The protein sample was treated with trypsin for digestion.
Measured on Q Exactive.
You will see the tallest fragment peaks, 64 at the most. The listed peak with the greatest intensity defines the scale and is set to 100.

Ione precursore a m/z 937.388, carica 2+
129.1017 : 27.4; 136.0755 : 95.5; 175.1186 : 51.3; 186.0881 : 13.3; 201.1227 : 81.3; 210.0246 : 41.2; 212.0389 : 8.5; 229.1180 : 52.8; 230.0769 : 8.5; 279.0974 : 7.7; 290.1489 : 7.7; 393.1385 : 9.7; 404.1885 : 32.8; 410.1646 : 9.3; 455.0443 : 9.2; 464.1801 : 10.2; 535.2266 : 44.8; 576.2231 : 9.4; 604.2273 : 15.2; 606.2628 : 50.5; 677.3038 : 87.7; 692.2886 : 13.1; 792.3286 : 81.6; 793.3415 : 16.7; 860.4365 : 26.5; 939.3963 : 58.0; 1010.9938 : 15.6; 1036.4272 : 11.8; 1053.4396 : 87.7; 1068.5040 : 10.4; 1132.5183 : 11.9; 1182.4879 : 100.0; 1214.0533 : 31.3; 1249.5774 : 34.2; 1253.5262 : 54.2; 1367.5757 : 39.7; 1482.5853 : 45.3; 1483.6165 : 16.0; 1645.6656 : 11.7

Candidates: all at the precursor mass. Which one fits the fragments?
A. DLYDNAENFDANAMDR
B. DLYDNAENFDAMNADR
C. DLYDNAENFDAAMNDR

Option C. Tally of matched b and y ions: 14 for A, 14 for B and 16 for C.

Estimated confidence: 99%
Marked peaks:
136.0755 → Imm-Y
175.1186 → y1
186.0881 → int. NA
201.1227 → a2
229.1180 → b2
230.0769 → int. DN
279.0974 → int. YD
290.1489 → y2
393.1385 → int. YDN
404.1885 → y3
464.1801 → int. YDNA
535.2266 → y4
604.2273 → b5-NH3
606.2628 → y5
677.3038 → y6
692.2886 → b6
792.3286 → y7
939.3963 → y8
1036.4272 → y9-NH3
1053.4396 → y9
1182.4879 → y10
1253.5262 → y11
1367.5757 → y12
1482.5853 → y13
1645.6656 → y14